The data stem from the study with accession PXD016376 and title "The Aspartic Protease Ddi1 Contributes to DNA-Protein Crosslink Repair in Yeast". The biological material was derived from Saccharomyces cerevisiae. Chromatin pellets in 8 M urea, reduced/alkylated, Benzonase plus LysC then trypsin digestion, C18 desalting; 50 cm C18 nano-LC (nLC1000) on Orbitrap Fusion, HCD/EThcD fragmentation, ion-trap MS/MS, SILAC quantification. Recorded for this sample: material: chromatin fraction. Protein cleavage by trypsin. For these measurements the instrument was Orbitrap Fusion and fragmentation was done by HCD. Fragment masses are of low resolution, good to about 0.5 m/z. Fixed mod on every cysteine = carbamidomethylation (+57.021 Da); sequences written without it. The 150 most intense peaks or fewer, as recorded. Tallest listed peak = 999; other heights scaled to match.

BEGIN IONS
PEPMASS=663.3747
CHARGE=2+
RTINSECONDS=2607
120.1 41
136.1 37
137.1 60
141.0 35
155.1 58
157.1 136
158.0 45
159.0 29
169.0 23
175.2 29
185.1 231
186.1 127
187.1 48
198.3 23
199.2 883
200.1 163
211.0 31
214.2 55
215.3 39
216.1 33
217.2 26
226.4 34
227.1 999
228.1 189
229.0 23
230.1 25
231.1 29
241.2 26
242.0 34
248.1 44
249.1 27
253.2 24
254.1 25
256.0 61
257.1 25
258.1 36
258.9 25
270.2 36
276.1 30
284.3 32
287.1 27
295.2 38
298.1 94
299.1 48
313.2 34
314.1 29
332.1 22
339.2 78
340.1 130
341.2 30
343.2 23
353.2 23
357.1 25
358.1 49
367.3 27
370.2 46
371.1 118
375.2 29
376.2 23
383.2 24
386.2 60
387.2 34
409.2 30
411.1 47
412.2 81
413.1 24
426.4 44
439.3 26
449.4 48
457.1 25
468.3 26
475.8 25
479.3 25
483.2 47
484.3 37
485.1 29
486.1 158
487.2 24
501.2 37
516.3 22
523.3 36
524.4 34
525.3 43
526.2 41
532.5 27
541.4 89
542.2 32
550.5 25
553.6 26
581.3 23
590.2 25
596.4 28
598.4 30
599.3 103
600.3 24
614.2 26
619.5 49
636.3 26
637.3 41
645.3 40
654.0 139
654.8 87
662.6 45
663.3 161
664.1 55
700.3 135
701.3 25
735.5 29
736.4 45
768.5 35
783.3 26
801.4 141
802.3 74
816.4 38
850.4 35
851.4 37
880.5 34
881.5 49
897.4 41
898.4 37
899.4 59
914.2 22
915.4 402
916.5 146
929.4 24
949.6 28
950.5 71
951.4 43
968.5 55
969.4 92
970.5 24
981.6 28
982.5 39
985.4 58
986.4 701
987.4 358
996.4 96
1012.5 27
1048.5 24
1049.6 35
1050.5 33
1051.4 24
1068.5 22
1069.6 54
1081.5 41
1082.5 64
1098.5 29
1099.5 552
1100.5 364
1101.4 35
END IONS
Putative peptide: ILIANTTLDTDK(+8) [99%]
Elemental formula: C51[13C]6H100N12[15N]2O21; Calculated monoisotopic mass: 1324.7329 Da; Precursor mass error: +1.4 ppm; Bond coverage: 10 of 11; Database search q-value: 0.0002; Species: Saccharomyces cerevisiae; Measured neutral mass: 1324.735 Da; Residues whose order the peaks leave open: none
Matched peaks:
y1-H2O 137.1
y1 155.1
a2 199.2
b2 227.1
y2 270.2
b3 340.1
y3 371.1
a4 383.2
y4 486.1
y4 isotope 487.2
b5 525.3
y10-H2O++ 541.4
y5 599.3
y5 isotope 600.3
y6 700.3
y6 isotope 701.3
y7-H2O 783.3
y7 801.4
y7 isotope 802.3
y8 915.4
y8 isotope 916.5
y9-NH3 969.4
y9-NH3 isotope 970.5
y9 986.4
y9 isotope 987.4
y10-H2O 1081.5
y10 1099.5
y10 isotope 1100.5